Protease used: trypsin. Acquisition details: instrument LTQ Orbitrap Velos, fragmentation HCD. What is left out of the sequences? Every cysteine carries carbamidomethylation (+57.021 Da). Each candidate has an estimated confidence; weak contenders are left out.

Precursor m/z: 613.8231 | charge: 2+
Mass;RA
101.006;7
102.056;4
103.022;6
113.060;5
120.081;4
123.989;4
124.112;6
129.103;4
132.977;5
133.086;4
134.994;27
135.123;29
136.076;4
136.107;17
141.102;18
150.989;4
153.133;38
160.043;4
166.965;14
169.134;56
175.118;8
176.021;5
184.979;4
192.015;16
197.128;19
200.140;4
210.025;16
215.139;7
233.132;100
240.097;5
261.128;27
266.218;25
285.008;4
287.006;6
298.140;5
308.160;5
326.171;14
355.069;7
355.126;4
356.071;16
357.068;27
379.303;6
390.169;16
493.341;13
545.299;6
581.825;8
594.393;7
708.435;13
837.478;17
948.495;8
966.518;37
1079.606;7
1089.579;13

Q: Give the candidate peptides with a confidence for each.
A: M[Oxidation]LEENTNILK[Label:13C(6)]
Estimated probability: 99%

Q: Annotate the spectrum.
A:
- 233.132: a2
- 153.133: y1
- 966.518: y8
- 135.123: y1-H2O
- 261.128: b2
- 266.218: y2
- 197.128: b2-CH4SO
- 136.107: y1-NH3
- 837.478: y7
- 390.169: b3
- 326.171: b3-CH4SO
- 708.435: y6
- 493.341: y4
- 581.825: prec-CH4SO 2+
- 594.393: y5
- 1079.606: y9
- 379.303: y3
- 102.056: Imm-E

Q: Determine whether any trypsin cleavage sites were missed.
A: Missed sites: 0.